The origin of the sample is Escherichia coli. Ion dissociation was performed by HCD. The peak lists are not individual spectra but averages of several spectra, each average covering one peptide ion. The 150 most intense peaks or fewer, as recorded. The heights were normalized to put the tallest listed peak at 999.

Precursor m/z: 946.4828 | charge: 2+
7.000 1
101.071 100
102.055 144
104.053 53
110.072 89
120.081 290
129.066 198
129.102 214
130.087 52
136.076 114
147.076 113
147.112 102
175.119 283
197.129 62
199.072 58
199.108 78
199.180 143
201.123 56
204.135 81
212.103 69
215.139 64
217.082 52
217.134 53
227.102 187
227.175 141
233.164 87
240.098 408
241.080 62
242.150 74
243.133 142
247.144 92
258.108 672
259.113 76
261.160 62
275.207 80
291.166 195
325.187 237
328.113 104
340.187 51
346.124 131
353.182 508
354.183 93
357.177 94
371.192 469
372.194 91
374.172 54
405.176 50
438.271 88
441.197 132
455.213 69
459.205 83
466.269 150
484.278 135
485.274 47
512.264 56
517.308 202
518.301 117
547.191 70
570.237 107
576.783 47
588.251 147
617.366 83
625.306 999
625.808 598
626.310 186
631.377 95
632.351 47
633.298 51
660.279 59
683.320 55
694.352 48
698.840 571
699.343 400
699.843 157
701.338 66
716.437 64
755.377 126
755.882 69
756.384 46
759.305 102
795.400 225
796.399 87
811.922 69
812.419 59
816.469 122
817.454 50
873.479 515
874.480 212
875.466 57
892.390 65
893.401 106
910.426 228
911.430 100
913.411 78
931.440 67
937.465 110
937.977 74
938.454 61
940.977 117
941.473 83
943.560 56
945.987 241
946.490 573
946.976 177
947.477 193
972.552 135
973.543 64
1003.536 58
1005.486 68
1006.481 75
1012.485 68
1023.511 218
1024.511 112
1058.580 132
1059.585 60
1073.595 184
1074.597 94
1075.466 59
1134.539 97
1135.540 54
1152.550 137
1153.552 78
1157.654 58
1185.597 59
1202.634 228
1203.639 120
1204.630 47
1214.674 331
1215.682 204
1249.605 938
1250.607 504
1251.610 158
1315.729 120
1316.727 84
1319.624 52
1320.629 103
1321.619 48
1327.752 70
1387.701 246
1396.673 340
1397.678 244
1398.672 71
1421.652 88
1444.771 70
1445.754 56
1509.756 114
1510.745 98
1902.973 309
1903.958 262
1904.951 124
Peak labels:
- 147.112: y1
- 275.207: y2
- 617.366: y5
- 716.437: y6
- 943.560: y8
- 1058.580: y9
- 1157.654: y10
- 1214.674: y11
- 1327.752: y12
- 129.102: y1-H2O
- 130.087: y1-NH3
- 547.191: b5-H2O
- 660.279: b6-H2O
- 937.465: p-H2O²⁺
- 946.490: p²⁺
- 102.055: Imm-E
- 104.053: Imm-M
- 120.081: Imm-F
- 937.977: p-H2O²⁺ isotope
- 946.976: p²⁺ isotope
- 947.477: p²⁺ 2nd isotope
- 1059.585: y9 isotope
- 1215.682: y11 isotope
Interpretation: MGFNN(deam)LGVDNLVENVKK, probability 45%; else MGFN(deam)NLGVDNLVENVKK, probability 45%
Source protein: Dihydroorotate dehydrogenase (quinone) (pyrD, P0A7E1) | Protein positions: 113-129